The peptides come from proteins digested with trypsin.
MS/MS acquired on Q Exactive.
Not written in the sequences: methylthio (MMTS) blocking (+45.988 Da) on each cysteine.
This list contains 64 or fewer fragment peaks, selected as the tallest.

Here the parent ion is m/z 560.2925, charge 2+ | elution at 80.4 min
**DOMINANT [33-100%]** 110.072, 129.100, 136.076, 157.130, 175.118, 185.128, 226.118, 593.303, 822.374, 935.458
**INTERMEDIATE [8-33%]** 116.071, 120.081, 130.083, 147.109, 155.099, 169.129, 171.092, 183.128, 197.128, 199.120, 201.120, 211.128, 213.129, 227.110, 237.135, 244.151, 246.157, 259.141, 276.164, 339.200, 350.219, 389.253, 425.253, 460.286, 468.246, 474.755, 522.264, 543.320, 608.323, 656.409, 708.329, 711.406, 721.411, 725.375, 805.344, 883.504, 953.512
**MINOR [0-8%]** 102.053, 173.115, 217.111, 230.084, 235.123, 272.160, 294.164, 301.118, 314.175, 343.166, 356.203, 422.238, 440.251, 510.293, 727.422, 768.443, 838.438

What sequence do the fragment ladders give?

Neutral precursor mass: 1118.570 Da, from m/z 560.2925 at charge 2+.

Here is the y series, read from the C-terminus and starting from water plus a proton (19.018):
y1 175.118: +156.100 = R
y2 246.157: +71.039 = A
y4 522.264: +276.107 = a gap consistent with E + F
y5 593.303: +71.039 = A
y6 708.329: +115.026 = D
y7 822.374: +114.045 = N
y8 935.458: +113.084 = L/I
The whole peptide (MH+) lies 184.12 above the last y ion, matching a gap consistent with A + L/I

So far the sequence reads (184.12 Da)LNDA(276.107 Da)AR, with masses in place of the unread parts. I and L are not distinguished.

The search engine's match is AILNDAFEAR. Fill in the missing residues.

AI weighs 184.121, for the gap of 184.12.
FE weighs 276.111, for the gap of 276.107.
Peptide mass: 1118.572 Da (calculated).

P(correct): 99%
Fragment assignments:
mz,ion
175.118,y1+
246.157,y2+
522.264,y4+
593.303,y5+
708.329,y6+
822.374,y7+
935.458,y8+
185.128,b2+
805.344,y7-NH3+
120.081,imm F